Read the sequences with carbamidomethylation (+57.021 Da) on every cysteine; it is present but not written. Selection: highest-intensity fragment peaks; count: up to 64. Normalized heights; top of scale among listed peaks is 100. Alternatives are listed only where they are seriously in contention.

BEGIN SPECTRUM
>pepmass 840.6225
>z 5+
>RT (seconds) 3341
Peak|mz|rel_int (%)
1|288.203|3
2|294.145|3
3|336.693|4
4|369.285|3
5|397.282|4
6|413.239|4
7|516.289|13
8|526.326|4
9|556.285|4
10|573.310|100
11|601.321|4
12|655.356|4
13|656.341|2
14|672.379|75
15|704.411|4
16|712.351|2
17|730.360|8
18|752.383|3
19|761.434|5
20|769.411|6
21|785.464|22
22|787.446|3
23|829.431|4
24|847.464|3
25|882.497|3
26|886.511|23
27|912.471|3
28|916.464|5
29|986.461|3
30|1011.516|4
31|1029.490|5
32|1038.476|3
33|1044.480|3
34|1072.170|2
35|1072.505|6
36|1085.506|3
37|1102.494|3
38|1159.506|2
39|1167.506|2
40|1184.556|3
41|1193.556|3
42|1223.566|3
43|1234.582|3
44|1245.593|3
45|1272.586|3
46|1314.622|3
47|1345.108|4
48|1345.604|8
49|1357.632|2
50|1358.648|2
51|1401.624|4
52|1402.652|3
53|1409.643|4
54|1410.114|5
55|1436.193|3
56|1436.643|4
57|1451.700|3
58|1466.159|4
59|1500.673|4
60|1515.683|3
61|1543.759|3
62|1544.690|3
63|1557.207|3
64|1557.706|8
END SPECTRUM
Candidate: IAVLENELEETENRAEEAEESVKTLEEEVTLVGNNLR (probable, 90%)
Calculated monoisotopic mass: 4198.0765 Da; Error: -0.1 ppm; Matched intensity: 66%; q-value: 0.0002
Annotated peaks:
573.31: y5
672.38: y6
886.51: y8
785.46: y7
516.29: y4
1072.51: b28(3+) M+1
769.41: b7
526.33: b5
336.69: y6(2+)
413.24: int. AVLE
397.28: b4
556.29: y5-NH3
655.36: y6-NH3
1193.56: b21(2+)
369.29: a4
752.38: b7-NH3
1184.56: b21-H2O(2+)
1234.58: b22-NH3(2+)
1085.51: b19(2+)
882.50: b8
288.20: y2
1072.17: b28(3+)

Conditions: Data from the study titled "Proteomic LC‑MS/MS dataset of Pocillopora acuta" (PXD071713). Organism(s): Pocillopora acuta. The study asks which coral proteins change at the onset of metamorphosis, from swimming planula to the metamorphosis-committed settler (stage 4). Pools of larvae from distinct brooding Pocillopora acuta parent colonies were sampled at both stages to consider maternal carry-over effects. Sample details: material: whole larvae (pool of 10); time: planula larva. The proteins were cleaved with trypsin. Instrument and fragmentation method: Q Exactive HF, HCD.